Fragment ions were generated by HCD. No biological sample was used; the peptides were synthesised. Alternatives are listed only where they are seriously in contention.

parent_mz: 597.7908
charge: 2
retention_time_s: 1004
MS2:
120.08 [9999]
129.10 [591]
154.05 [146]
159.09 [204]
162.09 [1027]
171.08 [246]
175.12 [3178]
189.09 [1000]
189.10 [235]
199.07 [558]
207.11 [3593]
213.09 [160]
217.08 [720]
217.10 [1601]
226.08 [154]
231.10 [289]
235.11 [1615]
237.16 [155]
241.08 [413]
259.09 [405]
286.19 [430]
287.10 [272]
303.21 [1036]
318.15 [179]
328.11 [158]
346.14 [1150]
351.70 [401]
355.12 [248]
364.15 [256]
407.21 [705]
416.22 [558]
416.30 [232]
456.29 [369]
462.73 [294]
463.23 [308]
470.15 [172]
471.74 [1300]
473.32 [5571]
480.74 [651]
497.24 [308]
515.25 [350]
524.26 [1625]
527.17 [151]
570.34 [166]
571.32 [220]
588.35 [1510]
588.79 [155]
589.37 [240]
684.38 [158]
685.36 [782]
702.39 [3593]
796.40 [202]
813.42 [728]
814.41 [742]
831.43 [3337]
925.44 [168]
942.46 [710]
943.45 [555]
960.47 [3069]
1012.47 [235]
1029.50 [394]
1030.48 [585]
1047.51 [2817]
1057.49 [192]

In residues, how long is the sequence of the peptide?
10 amino acid residues.

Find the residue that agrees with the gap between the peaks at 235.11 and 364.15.
Peak-to-peak difference 129.04; matches glutamate (E), residue mass 129.04.

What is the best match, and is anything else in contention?
FSEENDGIKR [99%]

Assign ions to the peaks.
immonium F	120.08
y1	175.12
int(SE-CO)	189.09
int(SE-H2O)	199.07
a2	207.11
int(SE)	217.08
b2-H2O	217.10
int(EE-CO)	231.10
b2	235.11
int(EE-H2O)	241.08
int(EE)	259.09
y2-NH3	286.19
int(NDG)	287.10
y2	303.21
b3-H2O	346.14
y6 2+	351.70
b3	364.15
y7-H2O 2+	407.21
y7 2+	416.22
y3	416.30
y4-NH3	456.29
y8-H2O 2+	471.74
y4	473.32
y8 2+	480.74
y9-H2O 2+	515.25
y9 2+	524.26
y5-H2O	570.34
y5-NH3	571.32
y5	588.35
p-H2O 2+	588.79
y6-H2O	684.38
y6-NH3	685.36
y6	702.39
y7-H2O	813.42
y7-NH3	814.41
y7	831.43
y8-H2O	942.46
y8-NH3	943.45
y8	960.47
y9-H2O	1029.50
y9-NH3	1030.48
y9	1047.51

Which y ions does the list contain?
y1, y2, y3, y4, y5, y6, y7, y8 and y9.

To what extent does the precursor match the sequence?
The error is -0.5 ppm, given a calculated m/z of 597.7911.